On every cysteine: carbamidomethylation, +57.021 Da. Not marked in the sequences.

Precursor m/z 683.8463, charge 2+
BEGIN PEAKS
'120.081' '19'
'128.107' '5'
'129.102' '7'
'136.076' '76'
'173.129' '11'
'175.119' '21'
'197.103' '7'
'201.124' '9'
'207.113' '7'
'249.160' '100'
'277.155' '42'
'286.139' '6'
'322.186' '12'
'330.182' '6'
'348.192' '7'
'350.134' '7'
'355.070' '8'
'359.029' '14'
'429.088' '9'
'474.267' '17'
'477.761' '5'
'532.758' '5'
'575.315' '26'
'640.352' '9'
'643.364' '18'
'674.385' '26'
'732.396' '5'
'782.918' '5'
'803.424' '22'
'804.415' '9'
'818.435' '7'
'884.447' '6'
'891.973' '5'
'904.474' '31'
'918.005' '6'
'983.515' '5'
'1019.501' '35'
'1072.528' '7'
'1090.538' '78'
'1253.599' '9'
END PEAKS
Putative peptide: LYADTEVTGLER
ID confidence: 99%
Molecular formula: C59H95N15O22 | Mass error: +0.3 ppm | Share of listed intensity explained: 75% | Cleavages seen: 9 of 11 | Source protein: 3-(3-hydroxy-phenyl)propionate hydroxylase, FAD/NAD(P)-binding (FRAAL3395, Q0RKB9) | Species: Frankia alni | Neutral mass: 1365.678 Da | Order taken from the database: G9-E11
Explained peaks: 136.076 is immonium Y, 173.129 is int VT-CO, 175.119 is y1, 201.124 is int VT, 249.160 is a2, 277.155 is b2, 330.182 is b3-H2O, 348.192 is b3, 350.134 is int YAD, 474.267 is y4, 575.315 is y5, 674.385 is y6, 803.424 is y7, 904.474 is y8, 1019.501 is y9, 1072.528 is y10-H2O, 1090.538 is y10, 1253.599 is y11
Likely interfering peptide: VDAVVFTSSSTVR/2 at m/z 684.36, with 286.139 is b3, 732.396 is b7, 884.447 is y8, 983.515 is y9

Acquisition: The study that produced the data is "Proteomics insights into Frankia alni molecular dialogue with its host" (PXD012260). Biological source: Frankia alni ACN14a. Sample details: strain: ACN14a. For digestion, trypsin was used. Mass spectrometer used: Q Exactive.